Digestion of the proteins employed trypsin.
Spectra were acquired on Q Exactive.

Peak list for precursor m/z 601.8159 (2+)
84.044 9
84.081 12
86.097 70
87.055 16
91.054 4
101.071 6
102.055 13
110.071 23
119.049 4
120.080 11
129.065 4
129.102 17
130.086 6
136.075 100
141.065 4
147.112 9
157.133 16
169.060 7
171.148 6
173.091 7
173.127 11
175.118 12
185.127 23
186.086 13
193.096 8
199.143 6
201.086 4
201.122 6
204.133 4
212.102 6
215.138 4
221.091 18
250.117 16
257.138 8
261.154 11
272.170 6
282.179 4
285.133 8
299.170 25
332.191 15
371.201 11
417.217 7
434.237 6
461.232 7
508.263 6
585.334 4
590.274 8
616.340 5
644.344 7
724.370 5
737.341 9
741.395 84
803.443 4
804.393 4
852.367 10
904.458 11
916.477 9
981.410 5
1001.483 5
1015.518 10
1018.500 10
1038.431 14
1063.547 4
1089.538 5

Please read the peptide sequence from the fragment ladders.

Precursor (2+) at m/z 601.8159: neutral mass 1201.617 Da.

From the C-terminus, the y series, with water plus one proton (19.018) as its origin:
y1 175.118: +156.100 = R
y3 417.217: +242.099 = a mass that would fit N + Q
y5 644.344: +227.127 = a mass that would fit A + R, or L/I + N, or Q + V
y6 741.395: +97.051 = P
y7 904.458: +163.063 = Y
y8 1018.500: +114.042 = N
y9 1089.538: +71.038 = A
Interval from the last y ion to the full peptide (MH+): 113.09 = L/I

b ions, from the N-terminus, starting at a proton (1.007):
b2 185.127: +184.120 = a mass that would fit A + L/I
b3 299.170: +114.043 = N

That gives LANYP{227.127}{242.099}R; these steps do not settle the rest. Any L could be I.

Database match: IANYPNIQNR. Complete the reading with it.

- NI: calculated 227.127, observed 227.127
- QN: calculated 242.102, observed 242.099
The whole peptide comes to 1201.620 Da, against 1201.617 measured.

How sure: very strong, 99%
Matched peaks:
175.12: y1
417.22: y3
644.34: y5
741.40: y6
371.20: y6²⁺
904.46: y7
1018.50: y8
1089.54: y9
185.13: b2
299.17: b3
724.37: y6-NH3
1001.48: y8-NH3
157.13: a2
186.09: int AN
212.10: int PN
84.04: imm(Q-NH3)
86.10: imm(L/I)
87.06: imm(N)
101.07: imm(Q)
136.08: imm(Y)
Likely co-fragmented peptide: YGEDFEEAGGK (2+), giving y1 147.11, y2 204.13, b2 221.09, y3 261.15, y4 332.19, y5 461.23, y6 590.27, y7 737.34, y8 852.37, y9 981.41, y10 1038.43